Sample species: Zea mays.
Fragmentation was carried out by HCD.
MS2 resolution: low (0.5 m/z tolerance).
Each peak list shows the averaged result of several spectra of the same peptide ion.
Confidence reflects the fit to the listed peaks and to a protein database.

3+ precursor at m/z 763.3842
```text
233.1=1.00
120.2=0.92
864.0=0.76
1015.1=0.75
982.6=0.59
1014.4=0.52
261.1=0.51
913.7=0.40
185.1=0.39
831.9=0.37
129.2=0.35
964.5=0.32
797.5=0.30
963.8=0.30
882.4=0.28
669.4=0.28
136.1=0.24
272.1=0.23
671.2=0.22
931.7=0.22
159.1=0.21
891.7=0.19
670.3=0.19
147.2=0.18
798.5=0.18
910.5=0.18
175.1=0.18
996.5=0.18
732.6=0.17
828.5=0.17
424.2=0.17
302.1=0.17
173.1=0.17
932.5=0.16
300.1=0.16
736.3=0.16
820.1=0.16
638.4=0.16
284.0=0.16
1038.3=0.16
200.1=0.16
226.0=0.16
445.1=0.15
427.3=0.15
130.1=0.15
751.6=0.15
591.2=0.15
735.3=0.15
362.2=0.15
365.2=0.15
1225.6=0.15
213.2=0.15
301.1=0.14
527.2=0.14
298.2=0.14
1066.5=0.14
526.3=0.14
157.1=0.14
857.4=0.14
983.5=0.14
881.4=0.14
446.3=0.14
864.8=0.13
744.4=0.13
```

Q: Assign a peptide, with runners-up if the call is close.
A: FLTTVAESVHHALFGSPEAM(+15.99)K
Probability: 99%

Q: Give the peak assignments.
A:
ion	m/z
a2	233.1
imm(F)	120.2
y16²⁺	864.0
y19²⁺	1014.4
b2	261.1
y17²⁺	913.7
y1-H2O	129.2
y8	882.4
y1	147.2
y15²⁺	828.5
b12-H2O²⁺	638.4
b4-H2O	445.1
y5	591.2
y7	735.3
b3	362.2
y3	365.2
y10	1066.5
b7-H2O	744.4

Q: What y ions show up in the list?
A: y1, y3, y5, y7, y8, y10, y15, y16, y17 and y19.

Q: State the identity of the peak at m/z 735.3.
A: The annotation at m/z 735.3 is y7, which stands for the last 7 residues (GSPEAMK), charge 1+.

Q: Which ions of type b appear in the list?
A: b2 and b3.

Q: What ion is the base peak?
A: At m/z 233.1: a2, corresponding to the first 2 residues (FL), charge 1+, minus CO.